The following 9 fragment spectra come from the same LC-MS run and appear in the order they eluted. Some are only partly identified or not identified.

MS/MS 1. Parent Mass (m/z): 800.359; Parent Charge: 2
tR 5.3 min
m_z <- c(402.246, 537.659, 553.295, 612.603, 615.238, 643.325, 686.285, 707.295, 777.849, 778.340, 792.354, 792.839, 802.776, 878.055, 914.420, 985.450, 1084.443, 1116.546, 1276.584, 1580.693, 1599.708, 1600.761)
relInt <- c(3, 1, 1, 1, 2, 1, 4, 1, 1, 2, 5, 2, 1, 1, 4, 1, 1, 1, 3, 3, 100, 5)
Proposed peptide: (cam)-HEYQANGPEDLNR (doubtful) / H(cam)EYQANGPEDLNR (doubtful)
Same sequence; the site is what is uncertain.
Annotation, taking the likeliest candidate: 1599.708 (prec), 914.420 (y8), 686.285 (b5), 402.246 (y3), 1276.584 (y11), 615.238 (b4), 985.450 (y9)

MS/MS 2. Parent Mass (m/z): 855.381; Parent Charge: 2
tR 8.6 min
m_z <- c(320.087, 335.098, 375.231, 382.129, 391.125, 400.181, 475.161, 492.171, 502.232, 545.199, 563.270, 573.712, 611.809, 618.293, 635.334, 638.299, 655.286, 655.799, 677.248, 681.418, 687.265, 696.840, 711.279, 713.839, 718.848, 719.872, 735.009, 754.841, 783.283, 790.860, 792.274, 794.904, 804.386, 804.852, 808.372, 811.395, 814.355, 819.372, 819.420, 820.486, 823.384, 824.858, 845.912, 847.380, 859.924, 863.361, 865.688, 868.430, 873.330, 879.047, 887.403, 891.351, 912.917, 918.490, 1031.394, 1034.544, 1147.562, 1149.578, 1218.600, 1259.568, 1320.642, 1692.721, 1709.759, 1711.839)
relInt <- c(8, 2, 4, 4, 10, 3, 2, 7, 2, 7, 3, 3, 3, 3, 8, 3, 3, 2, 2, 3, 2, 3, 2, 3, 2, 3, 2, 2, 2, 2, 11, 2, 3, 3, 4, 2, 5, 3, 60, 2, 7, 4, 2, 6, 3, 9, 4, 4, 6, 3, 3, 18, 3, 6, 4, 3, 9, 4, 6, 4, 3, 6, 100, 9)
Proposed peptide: (cam)-M(ox)DATANDVPSPYEVK (leaning) / M(ox)D(cam)ATANDVPSPYEVK (doubtful)
Same sequence; the site is what is uncertain.
Annotation, taking the likeliest candidate: 1709.759 (prec), 819.420 (y7), 891.351 (b8), 792.274 (b7), 391.125 (b3), 1147.562 (y10), 635.334 (y5), 320.087 (b2), 492.171 (b4), 823.384 (prec-CH4SO++), 545.199 (b5-H2O), 1218.600 (y11), 918.490 (y8), 873.330 (b8-H2O), 375.231 (y3), 400.181 (ANDV internal), 677.248 (b6)

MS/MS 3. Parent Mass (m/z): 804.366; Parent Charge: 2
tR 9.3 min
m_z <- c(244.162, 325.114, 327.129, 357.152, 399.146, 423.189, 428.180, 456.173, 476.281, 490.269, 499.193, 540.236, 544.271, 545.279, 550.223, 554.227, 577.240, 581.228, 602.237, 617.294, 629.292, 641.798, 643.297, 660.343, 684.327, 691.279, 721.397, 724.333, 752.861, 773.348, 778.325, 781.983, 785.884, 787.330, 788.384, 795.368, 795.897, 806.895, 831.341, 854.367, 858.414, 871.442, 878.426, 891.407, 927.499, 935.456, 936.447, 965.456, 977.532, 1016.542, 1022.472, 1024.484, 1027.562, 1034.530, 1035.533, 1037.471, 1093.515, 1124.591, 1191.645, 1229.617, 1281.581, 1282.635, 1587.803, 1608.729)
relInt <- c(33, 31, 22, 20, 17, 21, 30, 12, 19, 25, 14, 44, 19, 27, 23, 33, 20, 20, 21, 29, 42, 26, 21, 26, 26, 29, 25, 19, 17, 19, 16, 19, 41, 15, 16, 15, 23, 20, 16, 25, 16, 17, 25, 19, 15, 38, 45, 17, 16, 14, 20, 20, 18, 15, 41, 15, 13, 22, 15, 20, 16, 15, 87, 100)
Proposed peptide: YYTSASGDEM(cam)VSLK (doubtful) / YYTSASGDE(cam)MVSLK (doubtful) / YYTSASGD(cam)EMVSLK (doubtful)
Same sequence; the site is what is uncertain.
Annotation, taking the likeliest candidate: 935.456 (y8), 428.180 (b3), 878.426 (y7), 327.129 (b2), 1022.472 (y9), 1281.581 (y12), 795.368 (prec-H2O++), 1093.515 (y10)

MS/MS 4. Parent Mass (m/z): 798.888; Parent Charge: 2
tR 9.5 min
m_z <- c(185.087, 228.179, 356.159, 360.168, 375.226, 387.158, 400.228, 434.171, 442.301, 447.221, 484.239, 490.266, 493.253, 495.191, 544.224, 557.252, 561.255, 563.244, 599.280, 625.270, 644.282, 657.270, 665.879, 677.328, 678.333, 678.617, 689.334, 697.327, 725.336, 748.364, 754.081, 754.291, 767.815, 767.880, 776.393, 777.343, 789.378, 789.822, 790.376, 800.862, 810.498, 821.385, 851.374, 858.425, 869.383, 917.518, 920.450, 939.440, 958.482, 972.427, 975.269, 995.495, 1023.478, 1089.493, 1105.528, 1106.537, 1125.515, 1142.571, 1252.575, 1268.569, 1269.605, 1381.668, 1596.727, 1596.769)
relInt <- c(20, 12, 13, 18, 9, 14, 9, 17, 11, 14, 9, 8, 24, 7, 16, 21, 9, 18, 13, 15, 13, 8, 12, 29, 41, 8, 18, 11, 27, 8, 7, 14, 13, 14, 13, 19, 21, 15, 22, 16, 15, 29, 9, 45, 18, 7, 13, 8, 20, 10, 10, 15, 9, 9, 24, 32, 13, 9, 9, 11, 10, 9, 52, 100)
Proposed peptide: (cam)-ASLYNAVTTEDVEK (tentative)
Annotation: 1596.769 (prec), 1106.537 (y10 isotope), 821.385 (y7), 677.328 (b6), 1105.528 (y10), 790.376 (prec-NH3++), 920.450 (y8), 776.393 (b7), 375.226 (y3), 1381.668 (y12)

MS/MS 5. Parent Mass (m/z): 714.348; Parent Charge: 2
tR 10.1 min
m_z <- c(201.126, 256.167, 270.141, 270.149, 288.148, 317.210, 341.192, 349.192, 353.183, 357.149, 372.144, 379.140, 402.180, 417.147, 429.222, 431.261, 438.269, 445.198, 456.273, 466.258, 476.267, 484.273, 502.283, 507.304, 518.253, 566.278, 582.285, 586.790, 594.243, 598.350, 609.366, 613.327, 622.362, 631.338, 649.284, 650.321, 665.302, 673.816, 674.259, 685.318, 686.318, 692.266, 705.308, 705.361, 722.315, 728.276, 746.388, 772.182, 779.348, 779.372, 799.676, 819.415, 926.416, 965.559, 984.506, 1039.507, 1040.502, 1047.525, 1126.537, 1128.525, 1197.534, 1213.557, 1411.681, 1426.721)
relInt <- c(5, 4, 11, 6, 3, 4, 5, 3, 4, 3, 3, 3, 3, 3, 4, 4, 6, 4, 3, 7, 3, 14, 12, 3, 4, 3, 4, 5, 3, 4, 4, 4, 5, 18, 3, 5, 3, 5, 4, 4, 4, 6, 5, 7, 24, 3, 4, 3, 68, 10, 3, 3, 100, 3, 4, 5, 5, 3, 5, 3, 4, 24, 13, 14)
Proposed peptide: TISSLFGGGTSSDAK (fairly confident)
Annotation: 926.416 (y10), 779.348 (y9), 722.315 (y8), 1213.557 (y13), 631.338 (b6-H2O), 484.273 (b5-H2O), 502.283 (b5), 705.361 (prec-H2O++), 1040.502 (y11 isotope), 705.308 (y8-NH3), 1126.537 (y12), 1039.507 (y11), 201.126 (y2-NH3), 665.302 (y7)

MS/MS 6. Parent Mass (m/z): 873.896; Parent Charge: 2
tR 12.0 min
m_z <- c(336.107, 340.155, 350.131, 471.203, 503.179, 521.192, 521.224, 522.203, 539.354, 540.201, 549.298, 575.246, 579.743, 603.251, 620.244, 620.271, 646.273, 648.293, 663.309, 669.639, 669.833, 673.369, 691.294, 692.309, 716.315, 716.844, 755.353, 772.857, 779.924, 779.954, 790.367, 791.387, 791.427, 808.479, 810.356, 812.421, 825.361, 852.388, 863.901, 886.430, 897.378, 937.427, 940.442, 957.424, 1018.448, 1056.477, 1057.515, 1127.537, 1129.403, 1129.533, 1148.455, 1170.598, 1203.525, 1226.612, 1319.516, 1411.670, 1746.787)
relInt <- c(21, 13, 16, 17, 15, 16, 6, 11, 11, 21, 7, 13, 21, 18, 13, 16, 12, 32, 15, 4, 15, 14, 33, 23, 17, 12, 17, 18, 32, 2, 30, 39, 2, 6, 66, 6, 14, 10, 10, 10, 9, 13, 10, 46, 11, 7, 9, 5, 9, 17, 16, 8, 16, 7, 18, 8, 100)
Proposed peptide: (cam)-YDGQVAVFGSDFQEK (doubtful)
Annotation: 1746.787 (prec), 810.356 (y7), 957.424 (y8), 691.294 (b6), 648.293 (y5-H2O), 790.367 (b7), 603.251 (b5-NH3), 755.353 (y14-NH3++), 521.192 (b4), 350.131 (SDF internal), 620.271 (b5), 503.179 (b4-H2O), 937.427 (b8), 1411.670 (y13), 1056.477 (y9), 1226.612 (y11), 1127.537 (y10)

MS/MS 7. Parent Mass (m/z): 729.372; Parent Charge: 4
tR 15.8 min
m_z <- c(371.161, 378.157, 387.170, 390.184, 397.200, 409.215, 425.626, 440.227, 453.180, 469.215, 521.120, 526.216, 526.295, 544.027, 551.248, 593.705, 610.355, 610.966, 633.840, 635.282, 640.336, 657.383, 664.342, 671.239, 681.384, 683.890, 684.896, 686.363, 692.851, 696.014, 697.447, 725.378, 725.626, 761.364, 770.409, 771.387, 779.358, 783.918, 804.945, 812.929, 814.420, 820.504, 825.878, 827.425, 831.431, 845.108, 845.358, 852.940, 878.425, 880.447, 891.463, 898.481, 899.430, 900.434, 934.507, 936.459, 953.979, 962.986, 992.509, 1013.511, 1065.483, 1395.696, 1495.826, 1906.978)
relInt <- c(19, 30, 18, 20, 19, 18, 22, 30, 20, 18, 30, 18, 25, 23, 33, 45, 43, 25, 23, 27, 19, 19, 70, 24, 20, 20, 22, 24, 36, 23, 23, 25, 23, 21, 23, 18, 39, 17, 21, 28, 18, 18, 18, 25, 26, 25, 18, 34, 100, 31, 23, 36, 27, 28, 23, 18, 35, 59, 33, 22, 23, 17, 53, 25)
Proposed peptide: LGEHNIN(deam)VLEGNEQFIDAANIIKHPK (tentative)
Annotation: 878.425 (b8), 664.342 (b6), 610.355 (y11++), 779.358 (b7), 953.979 (y17-NH3++), 551.248 (b5), 390.184 (b7++), 683.890 (y12++)

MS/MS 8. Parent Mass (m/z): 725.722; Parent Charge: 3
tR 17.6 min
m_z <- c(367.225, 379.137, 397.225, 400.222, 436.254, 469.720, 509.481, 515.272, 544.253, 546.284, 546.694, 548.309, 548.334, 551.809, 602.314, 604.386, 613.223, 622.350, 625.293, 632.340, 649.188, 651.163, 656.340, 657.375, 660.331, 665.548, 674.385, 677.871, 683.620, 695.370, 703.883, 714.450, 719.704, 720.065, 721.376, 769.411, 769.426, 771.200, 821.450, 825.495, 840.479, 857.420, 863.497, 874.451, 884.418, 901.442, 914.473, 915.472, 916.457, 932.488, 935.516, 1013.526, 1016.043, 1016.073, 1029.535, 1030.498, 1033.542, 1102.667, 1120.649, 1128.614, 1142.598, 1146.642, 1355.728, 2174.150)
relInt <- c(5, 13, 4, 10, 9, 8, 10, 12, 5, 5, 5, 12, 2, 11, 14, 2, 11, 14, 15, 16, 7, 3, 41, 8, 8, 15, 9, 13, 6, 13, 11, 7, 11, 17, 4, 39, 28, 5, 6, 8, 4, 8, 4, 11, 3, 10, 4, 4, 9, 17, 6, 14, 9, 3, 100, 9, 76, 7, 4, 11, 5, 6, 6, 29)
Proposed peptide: FKLGLDFPN(deam)LPYLIDGSHK (fairly confident)
Annotation: 1029.535 (y9), 1033.542 (b9), 656.340 (y6), 769.426 (y7), 932.488 (y8), 622.350 (b11++), 695.370 (b12-NH3++), 515.272 (y9++), 703.883 (b12++), 719.704 (prec-H2O+++), 1128.614 (b10-H2O), 674.385 (b6), 657.375 (b6-NH3), 821.450 (b7), 1146.642 (b10), 1142.598 (y10), 915.472 (y8-NH3), 914.473 (y8-H2O)

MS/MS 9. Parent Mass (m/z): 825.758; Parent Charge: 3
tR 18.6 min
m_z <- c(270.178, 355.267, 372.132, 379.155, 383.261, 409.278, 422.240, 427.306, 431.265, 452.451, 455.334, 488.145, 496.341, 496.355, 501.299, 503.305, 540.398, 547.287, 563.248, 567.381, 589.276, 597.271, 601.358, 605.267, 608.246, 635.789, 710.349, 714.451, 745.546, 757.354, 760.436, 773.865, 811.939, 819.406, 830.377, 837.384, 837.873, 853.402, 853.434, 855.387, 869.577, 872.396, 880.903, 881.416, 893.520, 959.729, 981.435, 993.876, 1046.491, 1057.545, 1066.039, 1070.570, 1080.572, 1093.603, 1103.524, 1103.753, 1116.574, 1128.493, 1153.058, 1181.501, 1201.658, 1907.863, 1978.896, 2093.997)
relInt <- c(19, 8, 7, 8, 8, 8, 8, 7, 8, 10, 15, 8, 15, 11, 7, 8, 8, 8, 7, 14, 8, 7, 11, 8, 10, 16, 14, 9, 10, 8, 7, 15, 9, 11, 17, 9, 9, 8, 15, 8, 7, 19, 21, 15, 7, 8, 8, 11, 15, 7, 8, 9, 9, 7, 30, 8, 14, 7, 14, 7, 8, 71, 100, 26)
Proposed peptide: GLVLIAFSQ(-nh3)YLQQC(cam)PFDEHVK (doubtful) / GLVLIAFSQYLQ(-nh3)QC(cam)PFDEHVK (doubtful) / GLVLIAFSQYLQQ(-nh3)C(cam)PFDEHVK (doubtful)
Same sequence; the site is what is uncertain.
Annotation, taking the likeliest candidate: 1103.524 (y18++), 270.178 (b3), 496.341 (b5), 1153.058 (y19++), 567.381 (b6), 714.451 (b7), 837.873 (y13++), 355.267 (a4), 981.435 (y16-H2O++), 383.261 (b4)

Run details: Organism of origin: Mus musculus. The sample: method: nanoLC-MS/MS, timsTOF Pro. The peptides result from digestion with trypsin.